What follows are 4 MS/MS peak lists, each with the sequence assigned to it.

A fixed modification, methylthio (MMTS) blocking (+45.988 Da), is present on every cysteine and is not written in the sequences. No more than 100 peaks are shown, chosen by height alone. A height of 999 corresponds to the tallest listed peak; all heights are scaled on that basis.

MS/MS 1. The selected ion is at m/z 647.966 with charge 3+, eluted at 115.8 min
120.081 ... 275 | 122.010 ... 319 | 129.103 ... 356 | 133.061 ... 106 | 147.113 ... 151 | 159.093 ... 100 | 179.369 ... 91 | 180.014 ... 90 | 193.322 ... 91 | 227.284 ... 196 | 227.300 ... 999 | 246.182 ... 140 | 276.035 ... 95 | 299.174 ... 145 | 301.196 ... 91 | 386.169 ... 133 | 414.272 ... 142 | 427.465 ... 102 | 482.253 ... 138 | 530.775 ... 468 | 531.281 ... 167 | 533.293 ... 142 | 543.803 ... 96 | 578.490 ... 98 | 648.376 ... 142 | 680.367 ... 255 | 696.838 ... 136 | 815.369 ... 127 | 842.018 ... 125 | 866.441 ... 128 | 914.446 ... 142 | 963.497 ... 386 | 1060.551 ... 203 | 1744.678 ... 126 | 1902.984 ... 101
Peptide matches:
* INAAEFSCPPWFSAEVK - 99%
Elemental formula: C89H128N20O25S2
Ions assigned:
- y1, 147.113
- y2, 246.182
- y5, 533.293
- y6, 680.367
- y7, 866.441
- y8, 963.497
- y8^2, 482.253
- y9, 1060.551
- y9^2, 530.775
- b3, 299.174
- y1-H2O, 129.103
- NAAE internal, 386.169
- immonium F, 120.081
- immonium W, 159.093
- y9^2 iso1, 531.281

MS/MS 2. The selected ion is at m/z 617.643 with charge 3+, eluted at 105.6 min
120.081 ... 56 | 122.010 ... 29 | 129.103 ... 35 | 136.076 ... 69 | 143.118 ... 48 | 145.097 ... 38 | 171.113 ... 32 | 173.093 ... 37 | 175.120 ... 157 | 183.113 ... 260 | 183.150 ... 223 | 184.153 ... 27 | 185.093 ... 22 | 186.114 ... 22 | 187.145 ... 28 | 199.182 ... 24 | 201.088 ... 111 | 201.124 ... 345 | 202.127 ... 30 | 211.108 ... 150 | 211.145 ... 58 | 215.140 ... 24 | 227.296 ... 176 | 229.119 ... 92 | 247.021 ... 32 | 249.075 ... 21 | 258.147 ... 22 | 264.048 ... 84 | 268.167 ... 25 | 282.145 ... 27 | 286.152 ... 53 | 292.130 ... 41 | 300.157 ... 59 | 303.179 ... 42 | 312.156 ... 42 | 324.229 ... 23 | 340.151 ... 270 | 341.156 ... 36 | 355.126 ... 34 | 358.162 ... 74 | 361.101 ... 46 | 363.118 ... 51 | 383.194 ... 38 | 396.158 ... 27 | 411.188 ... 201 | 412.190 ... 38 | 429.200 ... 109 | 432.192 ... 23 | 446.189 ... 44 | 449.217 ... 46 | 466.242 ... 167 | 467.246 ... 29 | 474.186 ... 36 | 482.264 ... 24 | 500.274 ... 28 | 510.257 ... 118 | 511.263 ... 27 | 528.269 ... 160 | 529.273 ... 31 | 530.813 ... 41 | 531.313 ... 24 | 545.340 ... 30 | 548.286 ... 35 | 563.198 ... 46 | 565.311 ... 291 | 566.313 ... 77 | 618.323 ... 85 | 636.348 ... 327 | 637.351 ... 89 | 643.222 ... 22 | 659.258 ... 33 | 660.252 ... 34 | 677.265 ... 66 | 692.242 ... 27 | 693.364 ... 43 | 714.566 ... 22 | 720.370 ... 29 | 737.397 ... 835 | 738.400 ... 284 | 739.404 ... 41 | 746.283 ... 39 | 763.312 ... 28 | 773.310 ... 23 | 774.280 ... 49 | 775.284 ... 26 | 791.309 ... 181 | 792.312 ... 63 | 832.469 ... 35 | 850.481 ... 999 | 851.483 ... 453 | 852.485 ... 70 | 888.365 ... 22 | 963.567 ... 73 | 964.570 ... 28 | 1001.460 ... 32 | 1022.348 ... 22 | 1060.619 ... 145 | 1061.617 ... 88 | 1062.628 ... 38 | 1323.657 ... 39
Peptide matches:
* EVEAVCNPIITAVYQR - 99%
Elemental formula: C80H131N21O25S2
Ions assigned:
- y1, 175.120
- y2, 303.179
- y3, 466.242
- y4, 565.311
- y5, 636.348
- y6, 737.397
- y7, 850.481
- y8, 963.567
- y9, 1060.619
- y9^2, 530.813
- y11, 1323.657
- b2, 229.119
- b3, 358.162
- b4, 429.200
- b5, 528.269
- b6, 677.265
- b7, 791.309
- b8, 888.365
- y2-NH3, 286.152
- y3-NH3, 449.217
- y4-NH3, 548.286
- y6-NH3, 720.370
- y7-H2O, 832.469
- b2-H2O, 211.108
- b3-H2O, 340.151
- b4-H2O, 411.188
- b5-H2O, 510.257
- b6-H2O, 659.258
- b7-NH3, 774.280
- a2, 201.124
- a5, 500.274
- a7, 763.312
- AV-CO internal, 143.118
- TA-CO internal, 145.097
- AV internal, 171.113
- TA internal, 173.093
- PI-CO internal, 183.150
- IT-CO internal, 187.145
- EA internal, 201.088
- PI internal, 211.145
- IT internal, 215.140
- VC internal, 249.075
- CN internal, 264.048
- VEA-H2O internal, 282.145
- YQ internal, 292.130
- VEA internal, 300.157
- PII internal, 324.229
- CNP internal, 361.101
- VCN internal, 363.118
- CNPI internal, 474.186
- immonium Y, 136.076
- PI-CO internal iso1, 184.153
- a2 iso1, 202.127
- b3-H2O iso1, 341.156
- b4-H2O iso1, 412.190
- y3 iso1, 467.246
- b5-H2O iso1, 511.263
- b5 iso1, 529.273
- y9^2 iso1, 531.313
- y4 iso1, 566.313
- y5 iso1, 637.351
- y6 iso1, 738.400
- y6 iso2, 739.404
- b7-NH3 iso1, 775.284
- b7 iso1, 792.312
- y7 iso1, 851.483
- y7 iso2, 852.485
- y8 iso1, 964.570
- y9 iso1, 1061.617
- y9 iso2, 1062.628

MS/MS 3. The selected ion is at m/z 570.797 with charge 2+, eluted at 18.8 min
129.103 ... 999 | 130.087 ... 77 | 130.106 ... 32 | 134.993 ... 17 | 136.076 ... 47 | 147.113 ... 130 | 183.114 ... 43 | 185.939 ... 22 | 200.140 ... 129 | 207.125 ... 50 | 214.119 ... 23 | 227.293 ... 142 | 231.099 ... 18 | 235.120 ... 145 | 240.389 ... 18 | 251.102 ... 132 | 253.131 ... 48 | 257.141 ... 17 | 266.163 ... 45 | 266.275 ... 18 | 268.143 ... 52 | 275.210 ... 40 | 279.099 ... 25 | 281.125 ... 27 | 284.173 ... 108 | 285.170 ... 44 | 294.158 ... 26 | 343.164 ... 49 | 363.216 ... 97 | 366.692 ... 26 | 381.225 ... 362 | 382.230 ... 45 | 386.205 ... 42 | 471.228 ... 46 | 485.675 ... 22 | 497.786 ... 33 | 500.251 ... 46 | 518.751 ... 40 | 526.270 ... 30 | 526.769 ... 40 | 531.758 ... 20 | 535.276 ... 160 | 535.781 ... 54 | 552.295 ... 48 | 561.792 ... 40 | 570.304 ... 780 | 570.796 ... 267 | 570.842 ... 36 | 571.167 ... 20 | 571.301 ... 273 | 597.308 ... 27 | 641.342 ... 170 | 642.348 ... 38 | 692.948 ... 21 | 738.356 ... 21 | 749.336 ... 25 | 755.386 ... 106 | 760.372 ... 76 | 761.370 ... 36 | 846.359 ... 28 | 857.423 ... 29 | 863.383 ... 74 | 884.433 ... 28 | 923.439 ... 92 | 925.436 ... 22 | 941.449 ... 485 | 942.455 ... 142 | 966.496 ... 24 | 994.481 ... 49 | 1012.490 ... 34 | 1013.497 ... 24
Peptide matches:
* AKGENPYPHK - 90%
Elemental formula: C51H77N15O15
Ions assigned:
- y1, 147.113
- y2, 284.173
- y3, 381.225
- y5, 641.342
- y6, 755.386
- y7, 884.433
- y8, 941.449
- y8^2, 471.228
- y9^2, 535.276
- b2, 200.140
- b4, 386.205
- b5, 500.251
- b6, 597.308
- b7, 760.372
- b8, 857.423
- b9, 994.481
- y1-H2O, 129.103
- y1-NH3, 130.087
- y2-H2O, 266.163
- y3-H2O, 363.216
- y6-NH3, 738.356
- y8-H2O, 923.439
- y9-H2O^2, 526.270
- y9-NH3^2, 526.769
- b2-NH3, 183.114
- parent-H2O^2, 561.792
- parent^2, 570.796
- PH-CO internal, 207.125
- PH internal, 235.120
- immonium Y, 136.076
- y1-H2O iso1, 130.106
- y3 iso1, 382.230
- y9^2 iso1, 535.781
- parent^2 iso1, 571.301
- y5 iso1, 642.348
- b7 iso1, 761.370
- y8 iso1, 942.455

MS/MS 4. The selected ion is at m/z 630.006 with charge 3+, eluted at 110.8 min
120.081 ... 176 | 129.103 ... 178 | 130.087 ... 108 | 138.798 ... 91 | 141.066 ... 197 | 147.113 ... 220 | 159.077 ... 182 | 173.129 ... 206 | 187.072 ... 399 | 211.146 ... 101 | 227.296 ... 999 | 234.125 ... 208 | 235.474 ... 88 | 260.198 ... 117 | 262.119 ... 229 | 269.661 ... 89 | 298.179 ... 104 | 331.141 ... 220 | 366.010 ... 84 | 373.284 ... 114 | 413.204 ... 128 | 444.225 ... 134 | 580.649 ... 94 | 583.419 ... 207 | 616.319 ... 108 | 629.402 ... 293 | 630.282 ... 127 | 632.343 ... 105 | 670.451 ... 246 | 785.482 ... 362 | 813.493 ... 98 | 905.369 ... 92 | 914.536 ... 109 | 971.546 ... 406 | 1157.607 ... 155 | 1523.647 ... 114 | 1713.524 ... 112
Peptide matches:
* NFSLLGVGEGEDSPLLLK - 99%
Elemental formula: C85H138N20O28
Ions assigned:
- y1, 147.113
- y2, 260.198
- y3, 373.284
- y5, 583.419
- y6, 670.451
- y7, 785.482
- y8, 914.536
- y9, 971.546
- y11, 1157.607
- b2, 262.119
- b6, 632.343
- y1-H2O, 129.103
- y1-NH3, 130.087
- b3-H2O, 331.141
- b4-H2O, 444.225
- a2, 234.125
- GE-CO internal, 159.077
- GE internal, 187.072
- PL internal, 211.146
- SPL internal, 298.179
- DSPL internal, 413.204
- immonium F, 120.081

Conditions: Source species: Arabidopsis thaliana. The enzyme used for digestion was trypsin. Instrument: Orbitrap Exploris 480 (fragmentation by HCD).